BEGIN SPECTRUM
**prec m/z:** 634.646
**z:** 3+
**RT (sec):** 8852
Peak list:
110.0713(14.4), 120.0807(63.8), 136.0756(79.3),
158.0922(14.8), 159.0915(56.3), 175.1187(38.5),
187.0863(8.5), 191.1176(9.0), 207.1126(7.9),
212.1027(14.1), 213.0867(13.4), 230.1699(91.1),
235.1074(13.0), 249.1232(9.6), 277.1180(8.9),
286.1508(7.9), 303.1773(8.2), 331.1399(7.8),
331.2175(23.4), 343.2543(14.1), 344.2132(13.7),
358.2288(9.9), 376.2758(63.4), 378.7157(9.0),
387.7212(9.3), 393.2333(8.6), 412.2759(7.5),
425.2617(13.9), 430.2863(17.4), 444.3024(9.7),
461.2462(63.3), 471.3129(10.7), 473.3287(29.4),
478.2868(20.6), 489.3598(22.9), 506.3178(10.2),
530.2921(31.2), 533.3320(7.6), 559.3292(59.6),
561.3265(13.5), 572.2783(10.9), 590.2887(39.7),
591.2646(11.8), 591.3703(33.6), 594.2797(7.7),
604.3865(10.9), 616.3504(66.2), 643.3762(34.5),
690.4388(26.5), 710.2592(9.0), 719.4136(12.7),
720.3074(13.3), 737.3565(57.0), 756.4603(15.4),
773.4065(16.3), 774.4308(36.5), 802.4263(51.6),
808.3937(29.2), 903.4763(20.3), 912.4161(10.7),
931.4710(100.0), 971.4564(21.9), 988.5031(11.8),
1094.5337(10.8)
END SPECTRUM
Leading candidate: [TMT6plex]-TLDGWEYAFEGTAGR (0.99)
PTMs: a TMT 6/10/11-plex tag on the N-terminus
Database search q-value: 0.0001
Species: Sus scrofa
Residues whose order the peaks leave open: G11-T12, A13-G14
Peak labels: y1 = 175.12, y3 = 303.18, y5 = 461.25, y6 = 590.29, y7 = 737.36, y8 = 808.39, y9 = 971.46, b1 = 331.22, b2 = 444.30, b3 = 559.33, b4 = 616.35, b5 = 802.43, b6 = 931.47, b7 = 1094.53, y1-17 = 158.09, y3-17 = 286.15, y6-18 = 572.28, a5 = 774.43, a6 = 903.48, internal YA-28 = 207.11, internal YA = 235.11, internal FE-28 = 249.12, internal FE = 277.12, imm(F) = 120.08, imm(Y) = 136.08, imm(W) = 159.09, intact tag = 230.17

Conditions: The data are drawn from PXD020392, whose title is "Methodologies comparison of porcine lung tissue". The biological material was derived from Sus scrofa domesticus. The sample: material: lung tissue; tmt mix: control and hydrogen sulfide inhalation lung samples; fraction: fraction 4. The digesting enzyme was trypsin. Fragmentation was carried out by HCD, with Orbitrap Fusion Lumos as the instrument.